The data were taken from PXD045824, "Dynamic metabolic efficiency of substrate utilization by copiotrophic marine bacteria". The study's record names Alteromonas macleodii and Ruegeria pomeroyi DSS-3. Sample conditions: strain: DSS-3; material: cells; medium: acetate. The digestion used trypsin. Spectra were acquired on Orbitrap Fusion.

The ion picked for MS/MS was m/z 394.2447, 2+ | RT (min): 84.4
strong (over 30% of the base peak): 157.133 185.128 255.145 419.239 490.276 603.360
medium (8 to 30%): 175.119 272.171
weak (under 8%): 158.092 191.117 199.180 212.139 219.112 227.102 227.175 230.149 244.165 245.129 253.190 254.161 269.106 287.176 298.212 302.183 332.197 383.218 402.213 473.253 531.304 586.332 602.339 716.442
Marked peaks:
- y1, 175.12
- y2, 272.17
- y3, 419.24
- y4, 490.28
- y5, 603.36
- y5++, 302.18
- y6, 716.44
- b2, 185.13
- b3, 298.21
- y1-NH3, 158.09
- y2-H2O, 254.16
- y2-NH3, 255.15
- y3-NH3, 402.21
- y4-NH3, 473.25
- y5-NH3, 586.33
- a2, 157.13
- int AF-CO, 191.12
- int LI-CO, 199.18
- int AF, 219.11
- int LI, 227.18
- int FP, 245.13
- int IAF, 332.20
Candidate: ALIAFPR (very high)
Chemical formula: C38H62N10O8 | Calculated monoisotopic mass: 786.4752 Da | Mass error: -0.5 ppm | Share of listed intensity explained: 95% | Cleavages seen: 6 of 6 | Source protein: Isobutyryl-CoA dehydrogenase (SPO0693, Q5LVK7) | Measured neutral mass: 786.475 Da